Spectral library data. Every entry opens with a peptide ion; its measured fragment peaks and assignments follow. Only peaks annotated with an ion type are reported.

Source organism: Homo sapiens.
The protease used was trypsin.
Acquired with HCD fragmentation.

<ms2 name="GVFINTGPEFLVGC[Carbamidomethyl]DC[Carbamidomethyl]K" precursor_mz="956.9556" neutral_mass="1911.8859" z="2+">
<masses>147.113 157.097 213.159 216.098 227.104 228.134 233.166 261.160 273.121 284.126 304.167 307.145 374.173 375.205 422.170 487.260 582.206 615.322 639.224 738.293 740.319 851.375 998.451 1224.544 1281.567 1382.606 1479.631 1496.659</masses>
<heights>19 11 6 12 7 10 25 13 5 5 83 33 6 10 11 6 13 6 100 47 6 27 17 38 49 24 13 23</heights>
<annotation>"y(1)" "b(2)" "internal LV" "internal NT" "internal PE" "internal IN" "internal FI-CO" "internal FI" "internal NTG" "internal GPE" "b(3)" "y(2)" "internal PEF" "internal FIN" "y(3)" "internal PEFL" "y(4)" "b(6)-NH3" "y(5)" "y(6)" "y(13)-NH3++" "y(7)" "y(8)" "y(10)" "y(11)" "y(12)" "y(13)-NH3" "y(13)"</annotation>
</ms2>
How sure: 90%